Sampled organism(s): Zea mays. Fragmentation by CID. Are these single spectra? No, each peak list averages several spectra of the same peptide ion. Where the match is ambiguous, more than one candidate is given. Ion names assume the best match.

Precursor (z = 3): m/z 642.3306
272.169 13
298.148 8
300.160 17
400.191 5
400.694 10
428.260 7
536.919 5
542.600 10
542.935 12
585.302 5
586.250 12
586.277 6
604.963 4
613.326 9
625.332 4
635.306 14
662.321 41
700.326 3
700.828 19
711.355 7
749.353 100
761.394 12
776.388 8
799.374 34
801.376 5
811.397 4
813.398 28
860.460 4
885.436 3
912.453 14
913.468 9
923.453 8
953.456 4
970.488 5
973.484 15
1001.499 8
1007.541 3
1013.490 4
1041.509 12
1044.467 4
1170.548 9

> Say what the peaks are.
662.32 y(5), 799.37 y(6) +H, 400.19 y(6) 2+, 912.45 y(7) +I, 1041.51 y(8) +E, 1170.55 y(9) +E, 635.31 y(10) 2+ +V, 700.83 y(11) 2+ +M, 749.35 y(12) 2+ +P, 813.40 y(13) 2+ +K, 542.60 y(13) 3+, 428.26 b(3) +LWK, 1013.49 b(8), 272.17 a(2), 586.25 int. PMVEE, 542.94 y(13) 3+ M+1, 913.47 y(7) M+1

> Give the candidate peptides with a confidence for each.
LWKPMVEEIHNLEMR [almost certain, 99%]